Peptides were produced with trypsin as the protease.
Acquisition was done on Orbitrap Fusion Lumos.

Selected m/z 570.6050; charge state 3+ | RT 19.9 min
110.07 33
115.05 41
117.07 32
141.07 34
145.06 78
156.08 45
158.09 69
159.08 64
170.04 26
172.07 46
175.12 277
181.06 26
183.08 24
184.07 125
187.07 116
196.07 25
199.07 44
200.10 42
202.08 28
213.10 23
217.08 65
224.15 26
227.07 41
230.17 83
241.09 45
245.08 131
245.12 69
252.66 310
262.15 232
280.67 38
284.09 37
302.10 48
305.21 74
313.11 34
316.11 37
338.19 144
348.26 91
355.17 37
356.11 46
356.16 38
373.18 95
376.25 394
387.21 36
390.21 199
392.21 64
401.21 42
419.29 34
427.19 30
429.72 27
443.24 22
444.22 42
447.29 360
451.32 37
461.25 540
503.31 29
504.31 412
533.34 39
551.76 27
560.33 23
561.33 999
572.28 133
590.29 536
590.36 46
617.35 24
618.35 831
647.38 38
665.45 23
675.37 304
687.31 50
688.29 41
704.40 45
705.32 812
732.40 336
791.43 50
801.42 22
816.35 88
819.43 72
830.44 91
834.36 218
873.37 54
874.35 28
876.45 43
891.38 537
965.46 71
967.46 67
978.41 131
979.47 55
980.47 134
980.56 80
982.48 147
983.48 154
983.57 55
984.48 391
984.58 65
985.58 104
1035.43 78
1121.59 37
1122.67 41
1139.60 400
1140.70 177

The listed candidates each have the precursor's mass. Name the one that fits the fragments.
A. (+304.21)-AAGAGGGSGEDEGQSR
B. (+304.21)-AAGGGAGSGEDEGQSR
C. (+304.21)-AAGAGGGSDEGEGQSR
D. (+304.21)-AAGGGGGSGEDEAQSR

D
Match counts for b and y ions: 6 for A, 8 for B, 6 for C and 19 for D.

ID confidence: 99%
Matched peaks: 175.12 y1; 262.15 y2; 390.21 y3; 461.25 y4; 590.29 y5; 705.32 y6; 834.36 y7; 891.38 y8; 978.41 y9; 1035.43 y10; 376.25 b1; 447.29 b2; 504.31 b3; 561.33 b4; 618.35 b5; 675.37 b6; 732.40 b7; 819.43 b8; 876.45 b9; 158.09 y1-NH3; 245.12 y2-NH3; 373.18 y3-NH3; 443.24 y4-H2O; 444.22 y4-NH3; 572.28 y5-H2O; 687.31 y6-H2O; 688.29 y6-NH3; 816.35 y7-H2O; 873.37 y8-H2O; 874.35 y8-NH3; 801.42 b8-H2O; 348.26 a1; 419.29 a2; 533.34 a4; 590.36 a5; 647.38 a6; 704.40 a7; 791.43 a8; 115.05 internal GG; 117.07 internal GS-CO; 145.06 internal GS; 159.08 internal GE-CO; 172.07 internal GGG; 184.07 internal GGS-H2O; 187.07 internal GE; 200.10 internal AQ; 202.08 internal GGS; 217.08 internal ED-CO; 227.07 internal ED-H2O; 245.08 internal ED; 284.09 internal GED-H2O; 302.10 internal GED; 316.11 internal DEA; 305.21 whole tag